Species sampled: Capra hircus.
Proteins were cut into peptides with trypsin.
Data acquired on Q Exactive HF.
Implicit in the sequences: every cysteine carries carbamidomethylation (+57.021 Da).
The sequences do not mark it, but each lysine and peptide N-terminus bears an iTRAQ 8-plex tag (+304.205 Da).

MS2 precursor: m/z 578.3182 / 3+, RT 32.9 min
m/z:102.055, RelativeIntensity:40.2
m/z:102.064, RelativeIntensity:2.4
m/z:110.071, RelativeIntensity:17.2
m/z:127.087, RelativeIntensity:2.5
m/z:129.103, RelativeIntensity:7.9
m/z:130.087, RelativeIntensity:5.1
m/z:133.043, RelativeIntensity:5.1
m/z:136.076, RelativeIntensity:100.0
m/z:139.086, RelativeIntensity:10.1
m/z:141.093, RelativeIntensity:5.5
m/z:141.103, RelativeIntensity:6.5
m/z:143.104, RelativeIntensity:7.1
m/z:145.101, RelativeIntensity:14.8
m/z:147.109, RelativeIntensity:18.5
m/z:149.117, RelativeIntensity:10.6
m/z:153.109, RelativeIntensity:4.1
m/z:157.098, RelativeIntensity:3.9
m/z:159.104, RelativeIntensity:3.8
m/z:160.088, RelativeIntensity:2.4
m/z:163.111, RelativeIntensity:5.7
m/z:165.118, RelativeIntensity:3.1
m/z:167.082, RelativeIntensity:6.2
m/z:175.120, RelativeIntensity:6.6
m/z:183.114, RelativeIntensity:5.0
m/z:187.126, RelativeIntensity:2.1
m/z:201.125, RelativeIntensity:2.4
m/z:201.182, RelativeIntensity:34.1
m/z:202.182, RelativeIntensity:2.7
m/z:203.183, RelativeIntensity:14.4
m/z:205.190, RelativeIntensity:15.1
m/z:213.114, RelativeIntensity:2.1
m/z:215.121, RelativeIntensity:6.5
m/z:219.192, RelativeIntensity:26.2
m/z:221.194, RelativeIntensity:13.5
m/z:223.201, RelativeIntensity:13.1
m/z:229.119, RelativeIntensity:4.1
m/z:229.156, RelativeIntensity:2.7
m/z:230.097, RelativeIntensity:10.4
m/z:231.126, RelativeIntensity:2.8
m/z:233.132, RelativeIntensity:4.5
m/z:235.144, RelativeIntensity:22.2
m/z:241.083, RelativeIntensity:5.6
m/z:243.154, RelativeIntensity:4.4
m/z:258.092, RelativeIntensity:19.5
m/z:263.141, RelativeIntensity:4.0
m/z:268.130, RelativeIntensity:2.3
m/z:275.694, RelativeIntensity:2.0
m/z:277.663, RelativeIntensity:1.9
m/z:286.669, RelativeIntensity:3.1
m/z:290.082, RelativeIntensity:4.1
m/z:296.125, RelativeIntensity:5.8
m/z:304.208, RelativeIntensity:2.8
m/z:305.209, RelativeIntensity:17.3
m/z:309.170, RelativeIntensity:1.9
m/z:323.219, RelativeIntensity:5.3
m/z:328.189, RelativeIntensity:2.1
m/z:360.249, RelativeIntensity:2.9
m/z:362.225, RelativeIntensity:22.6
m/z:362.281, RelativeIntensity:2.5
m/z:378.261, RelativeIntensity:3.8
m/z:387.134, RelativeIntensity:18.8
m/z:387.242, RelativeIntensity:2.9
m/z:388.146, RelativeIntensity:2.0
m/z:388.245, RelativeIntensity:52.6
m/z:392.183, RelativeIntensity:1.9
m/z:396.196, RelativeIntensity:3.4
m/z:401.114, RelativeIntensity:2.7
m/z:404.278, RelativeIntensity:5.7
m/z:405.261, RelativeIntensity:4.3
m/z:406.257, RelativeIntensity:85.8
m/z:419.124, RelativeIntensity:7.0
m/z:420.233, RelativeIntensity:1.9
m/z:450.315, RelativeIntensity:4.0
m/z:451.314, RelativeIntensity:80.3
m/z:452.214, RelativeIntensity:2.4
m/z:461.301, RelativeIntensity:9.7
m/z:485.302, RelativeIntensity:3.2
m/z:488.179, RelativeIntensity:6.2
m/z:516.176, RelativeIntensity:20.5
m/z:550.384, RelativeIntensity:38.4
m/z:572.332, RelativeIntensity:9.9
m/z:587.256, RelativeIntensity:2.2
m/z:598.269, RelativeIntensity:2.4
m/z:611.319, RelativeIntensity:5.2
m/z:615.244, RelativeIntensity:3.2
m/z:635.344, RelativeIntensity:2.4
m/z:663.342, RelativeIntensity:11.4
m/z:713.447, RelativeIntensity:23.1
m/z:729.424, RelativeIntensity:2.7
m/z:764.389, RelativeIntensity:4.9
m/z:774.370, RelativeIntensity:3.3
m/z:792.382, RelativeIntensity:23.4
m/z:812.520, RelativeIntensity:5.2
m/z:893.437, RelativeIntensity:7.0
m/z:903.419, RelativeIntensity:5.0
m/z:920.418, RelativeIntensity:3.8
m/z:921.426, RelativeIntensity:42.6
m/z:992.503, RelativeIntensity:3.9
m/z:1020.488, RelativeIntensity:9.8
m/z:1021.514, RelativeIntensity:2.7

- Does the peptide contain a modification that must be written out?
  None to report.

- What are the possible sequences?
  TPCEEVYVK [99%]

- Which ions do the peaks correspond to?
  102.055 immonium E | 133.043 immonium C(cam) | 136.076 immonium Y | 275.694 y2^2+ | 305.209 tag ion | 378.261 a1 | 387.134 internal PCE | 392.183 internal EVY | 406.257 b1 | 419.124 internal CEE | 451.314 y1 | 485.302 b2-H2O | 516.176 internal PCEE | 550.384 y2 | 615.244 internal PCEEV | 635.344 a3 | 663.342 b3 | 713.447 y3 | 764.389 a4 | 774.370 b4-H2O | 792.382 b4 | 812.520 y4 | 903.419 b5-H2O | 921.426 b5 | 992.503 a6 | 1020.488 b6

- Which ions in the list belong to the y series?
  y1, y2, y3 and y4.